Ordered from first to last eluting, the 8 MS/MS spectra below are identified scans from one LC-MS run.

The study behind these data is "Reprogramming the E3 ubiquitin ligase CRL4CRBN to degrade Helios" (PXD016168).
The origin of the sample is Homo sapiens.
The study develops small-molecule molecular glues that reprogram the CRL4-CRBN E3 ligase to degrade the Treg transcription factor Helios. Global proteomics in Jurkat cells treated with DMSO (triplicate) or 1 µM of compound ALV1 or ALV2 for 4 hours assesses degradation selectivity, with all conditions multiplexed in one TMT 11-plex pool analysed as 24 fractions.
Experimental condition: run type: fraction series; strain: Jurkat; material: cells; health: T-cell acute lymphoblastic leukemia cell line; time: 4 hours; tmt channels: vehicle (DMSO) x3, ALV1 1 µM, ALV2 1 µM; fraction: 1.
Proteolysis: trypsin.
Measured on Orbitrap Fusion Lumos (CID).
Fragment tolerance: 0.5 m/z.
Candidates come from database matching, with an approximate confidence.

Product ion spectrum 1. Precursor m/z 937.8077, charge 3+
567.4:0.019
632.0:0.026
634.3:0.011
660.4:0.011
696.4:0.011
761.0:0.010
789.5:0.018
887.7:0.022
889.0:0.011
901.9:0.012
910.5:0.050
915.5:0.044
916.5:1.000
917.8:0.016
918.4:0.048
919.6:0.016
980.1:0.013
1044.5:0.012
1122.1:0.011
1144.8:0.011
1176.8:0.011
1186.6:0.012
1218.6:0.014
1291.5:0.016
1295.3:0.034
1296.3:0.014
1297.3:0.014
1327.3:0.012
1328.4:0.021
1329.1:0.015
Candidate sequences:
1. [+229.1629]-TETVEEPM[+15.9949]EEEEAAK[+229.1629]EEK[+229.1629], high, 90%
Measured neutral mass: 2810.401 Da
Interpreted peaks: 918.4 = b6+, 919.6 = b6+ isotope

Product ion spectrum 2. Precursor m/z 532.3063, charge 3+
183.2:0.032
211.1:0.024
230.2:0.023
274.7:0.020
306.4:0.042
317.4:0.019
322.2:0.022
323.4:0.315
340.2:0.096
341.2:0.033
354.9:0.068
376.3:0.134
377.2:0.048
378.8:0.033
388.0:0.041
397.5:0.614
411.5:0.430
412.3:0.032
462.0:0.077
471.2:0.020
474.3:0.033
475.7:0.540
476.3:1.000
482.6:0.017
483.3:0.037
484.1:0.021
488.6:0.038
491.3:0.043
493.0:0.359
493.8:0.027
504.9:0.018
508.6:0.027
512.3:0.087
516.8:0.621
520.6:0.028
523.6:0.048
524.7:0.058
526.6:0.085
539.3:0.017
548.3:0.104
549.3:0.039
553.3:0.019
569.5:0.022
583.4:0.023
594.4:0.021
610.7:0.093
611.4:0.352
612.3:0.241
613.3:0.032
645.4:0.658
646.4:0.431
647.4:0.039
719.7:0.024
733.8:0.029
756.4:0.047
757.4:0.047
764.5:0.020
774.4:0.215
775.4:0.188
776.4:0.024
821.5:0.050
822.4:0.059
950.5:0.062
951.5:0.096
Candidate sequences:
1. [+229.1629]-LMHPIEPGDK[+229.1629], very high, 99%
Measured neutral mass: 1593.897 Da
Interpreted peaks: 645.4 = y4+, 475.7 = b6++, 411.5 = b5++, 493.0 = y7++, 611.4 = b3+, 323.4 = y4++, 774.4 = y5+, 376.3 = y1+, 548.3 = y3+, 610.7 = b9++, 526.6 = precursor-H2O+++, 950.5 = b6+, 821.5 = b5+, 377.2 = y1+ isotope, 756.4 = y5-H2O+, 491.3 = y2+, 388.0 = y5++, 549.3 = y3+ isotope, 583.4 = a3+, 274.7 = y3++

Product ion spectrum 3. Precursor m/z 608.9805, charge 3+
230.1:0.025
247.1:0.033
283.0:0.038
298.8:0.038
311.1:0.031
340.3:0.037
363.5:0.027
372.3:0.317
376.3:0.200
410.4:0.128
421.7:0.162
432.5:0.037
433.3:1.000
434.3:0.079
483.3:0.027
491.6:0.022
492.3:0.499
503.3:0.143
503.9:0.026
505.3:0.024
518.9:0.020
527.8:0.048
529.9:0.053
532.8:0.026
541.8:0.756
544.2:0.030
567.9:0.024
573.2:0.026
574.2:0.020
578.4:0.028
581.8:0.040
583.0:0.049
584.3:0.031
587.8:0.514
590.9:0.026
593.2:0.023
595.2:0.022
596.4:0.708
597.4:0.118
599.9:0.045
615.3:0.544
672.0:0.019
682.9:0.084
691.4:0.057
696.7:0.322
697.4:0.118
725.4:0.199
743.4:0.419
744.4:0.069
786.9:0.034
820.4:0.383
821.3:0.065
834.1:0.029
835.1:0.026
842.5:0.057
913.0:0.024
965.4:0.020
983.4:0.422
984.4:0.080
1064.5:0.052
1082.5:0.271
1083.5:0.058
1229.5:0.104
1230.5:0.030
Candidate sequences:
1. [+229.1629]-ADQFEYVM[+15.9949]YGK[+229.1629], very high, 99%
Measured neutral mass: 1823.920 Da
Interpreted peaks: 433.3 = y2+, 541.8 = b7++, 596.4 = y3+, 615.3 = b8++, 492.3 = b6++, 983.4 = b6+, 743.4 = y4+, 820.4 = b5+, 696.7 = b9++, 372.3 = y4++, 1082.5 = b7+, 376.3 = y1+, 725.4 = y4-H2O+ or b10++, 421.7 = y5++, 503.3 = y6++, 597.4 = y3+ isotope, 1229.5 = b8+, 984.4 = b6+ isotope, 434.3 = y2+ isotope, 744.4 = y4+ isotope, 821.3 = b5+ isotope, 1083.5 = b7+ isotope, 842.5 = y5+, 691.4 = b4+, 1064.5 = b7-H2O+, 298.8 = y3++, 1230.5 = b8+ isotope, 544.2 = b3+, 578.4 = y3-H2O+, 483.3 = b6-H2O++, 532.8 = b7-H2O++, 567.9 = y7++, 965.4 = b6-H2O+

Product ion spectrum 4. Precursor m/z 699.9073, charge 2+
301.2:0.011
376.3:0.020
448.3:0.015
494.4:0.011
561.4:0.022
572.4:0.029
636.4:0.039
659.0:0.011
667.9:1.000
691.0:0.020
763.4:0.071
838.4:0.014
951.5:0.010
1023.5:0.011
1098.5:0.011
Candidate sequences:
1. [+229.1629]-AFLSDM[+15.9949]IK[+229.1629], high, 90%
Measured neutral mass: 1397.800 Da
Interpreted peaks: 763.4 = b5+, 636.4 = y3+, 561.4 = b3+, 376.3 = y1+, 691.0 = precursor-H2O++, 448.3 = b2+, 838.4 = y5+, 301.2 = b1+, 1023.5 = b7+

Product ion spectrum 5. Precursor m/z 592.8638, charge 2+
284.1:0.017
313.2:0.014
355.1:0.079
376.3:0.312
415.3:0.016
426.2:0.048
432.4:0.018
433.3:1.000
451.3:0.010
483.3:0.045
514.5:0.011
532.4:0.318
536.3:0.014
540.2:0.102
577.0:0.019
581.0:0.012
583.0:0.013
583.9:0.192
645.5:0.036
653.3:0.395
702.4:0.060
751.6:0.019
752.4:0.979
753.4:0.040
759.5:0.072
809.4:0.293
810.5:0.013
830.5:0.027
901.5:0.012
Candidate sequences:
1. [+42.0106]-AAVAAGGLVGK[+229.1629], very high, 99%
Measured neutral mass: 1183.713 Da
Interpreted peaks: 433.3 = y2+, 752.4 = b9+, 653.3 = b8+, 532.4 = y3+, 376.3 = y1+, 809.4 = b10+, 583.9 = precursor-H2O++, 540.2 = b7+, 355.1 = b4+, 759.5 = y6+, 702.4 = y5+, 426.2 = b5+, 483.3 = b6+, 753.4 = b9+ isotope, 645.5 = y4+, 830.5 = y7+, 810.5 = b10+ isotope

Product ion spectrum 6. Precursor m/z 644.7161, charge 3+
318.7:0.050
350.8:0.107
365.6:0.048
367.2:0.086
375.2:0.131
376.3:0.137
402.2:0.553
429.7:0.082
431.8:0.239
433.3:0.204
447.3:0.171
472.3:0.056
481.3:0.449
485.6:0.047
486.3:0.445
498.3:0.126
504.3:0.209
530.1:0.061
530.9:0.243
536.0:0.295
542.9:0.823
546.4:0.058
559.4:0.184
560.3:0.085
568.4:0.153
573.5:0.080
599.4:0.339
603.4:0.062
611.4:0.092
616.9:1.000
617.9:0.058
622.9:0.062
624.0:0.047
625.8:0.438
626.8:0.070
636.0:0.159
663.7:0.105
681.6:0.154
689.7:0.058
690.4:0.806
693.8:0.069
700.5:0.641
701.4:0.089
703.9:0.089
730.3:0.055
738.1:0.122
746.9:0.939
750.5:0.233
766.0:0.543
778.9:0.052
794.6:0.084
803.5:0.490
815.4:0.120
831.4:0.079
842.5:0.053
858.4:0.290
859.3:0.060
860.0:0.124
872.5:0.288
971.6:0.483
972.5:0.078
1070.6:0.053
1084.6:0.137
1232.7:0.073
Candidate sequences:
1. [+229.1629]-GDPHILVVGDPGLGK[+229.1629], very high, 99%
Measured neutral mass: 1931.126 Da
Interpreted peaks: 616.9 = b10++, 700.5 = y5+, 402.2 = b2+, 766.0 = y13++, 971.6 = y8+, 481.3 = b7++, 486.3 = y8++, 536.0 = y9++, 872.5 = y7+, 530.9 = b8++, 431.8 = b6++, 750.5 = b13++, 433.3 = y2+, 559.4 = b9++, 376.3 = y1+, 375.2 = b5++, 815.4 = y6+, 350.8 = y5++, 701.4 = y5+ isotope, 972.5 = y8+ isotope, 1232.7 = b10+, 693.8 = b12++, 603.4 = y4+, 546.4 = y3+, 472.3 = b7-H2O++, 1070.6 = y9+, 778.9 = b14++, 318.7 = b4++

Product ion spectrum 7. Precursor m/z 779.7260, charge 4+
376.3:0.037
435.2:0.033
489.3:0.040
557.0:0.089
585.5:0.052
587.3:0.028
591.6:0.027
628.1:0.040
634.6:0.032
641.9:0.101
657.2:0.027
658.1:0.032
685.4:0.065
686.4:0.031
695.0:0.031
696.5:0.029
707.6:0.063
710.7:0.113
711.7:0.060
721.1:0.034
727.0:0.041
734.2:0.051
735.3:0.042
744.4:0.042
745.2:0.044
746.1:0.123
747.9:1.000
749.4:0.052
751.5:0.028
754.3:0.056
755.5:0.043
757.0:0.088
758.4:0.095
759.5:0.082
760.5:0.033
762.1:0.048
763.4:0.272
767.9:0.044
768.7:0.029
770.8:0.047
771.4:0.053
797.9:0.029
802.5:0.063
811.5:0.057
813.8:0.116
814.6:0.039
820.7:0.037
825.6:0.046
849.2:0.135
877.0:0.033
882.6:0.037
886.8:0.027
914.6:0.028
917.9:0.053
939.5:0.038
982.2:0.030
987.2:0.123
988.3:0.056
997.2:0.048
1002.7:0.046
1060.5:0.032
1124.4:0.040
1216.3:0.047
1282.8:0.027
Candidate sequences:
1. [+229.1629]-K[+229.1629]LPSVEGLHAIVVSDRDGVPVIK[+229.1629], very high, 99%
Measured neutral mass: 3114.875 Da
Interpreted peaks: 747.9 = y12-H2O++, 849.2 = y14++, 746.1 = b10++, 813.8 = y13++, 710.7 = b9++, 641.9 = b8++, 557.0 = b6++ or y8++, 757.0 = y12++, 685.4 = y4+, 707.6 = y11++, 802.5 = b11++, 1216.3 = b19++, 489.3 = y2+, 376.3 = y1+, 686.4 = y4+ isotope, 587.3 = b1+, 1282.8 = b8+

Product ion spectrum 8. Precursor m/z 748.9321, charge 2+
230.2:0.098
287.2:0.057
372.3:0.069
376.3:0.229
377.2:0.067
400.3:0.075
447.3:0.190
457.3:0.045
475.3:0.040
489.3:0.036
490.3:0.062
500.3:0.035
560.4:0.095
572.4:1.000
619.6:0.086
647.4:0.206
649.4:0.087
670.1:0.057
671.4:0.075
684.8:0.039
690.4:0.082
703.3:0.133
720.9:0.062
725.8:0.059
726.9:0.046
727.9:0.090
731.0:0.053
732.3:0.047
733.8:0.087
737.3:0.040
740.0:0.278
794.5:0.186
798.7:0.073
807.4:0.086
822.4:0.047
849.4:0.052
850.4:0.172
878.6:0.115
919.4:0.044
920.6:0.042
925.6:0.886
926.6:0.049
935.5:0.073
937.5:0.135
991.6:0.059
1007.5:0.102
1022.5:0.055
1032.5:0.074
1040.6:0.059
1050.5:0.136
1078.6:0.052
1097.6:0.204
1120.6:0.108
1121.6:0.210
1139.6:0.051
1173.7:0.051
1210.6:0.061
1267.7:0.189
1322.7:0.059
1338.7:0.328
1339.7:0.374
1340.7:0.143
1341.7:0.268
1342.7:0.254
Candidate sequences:
1. [+229.1629]-GLGDMFSLAK[+229.1629], very high, 99%
Measured neutral mass: 1495.850 Da
Interpreted peaks: 572.4 = b4+, 925.6 = y6+, 740.0 = precursor-H2O++, 376.3 = y1+, 1121.6 = b9+, 647.4 = y4+, 1097.6 = y8+, 447.3 = y2+, 794.5 = y5+, 850.4 = b6+, 1050.5 = b8+, 937.5 = b7+, 703.3 = b5+, 560.4 = y3+, 400.3 = b2+, 1032.5 = b8-H2O+, 372.3 = a2+, 377.2 = y1+ isotope, 1210.6 = y9+, 1040.6 = y7+, 287.2 = b1+, 926.6 = y6+ isotope, 822.4 = a6+, 457.3 = b3+, 919.4 = b7-H2O+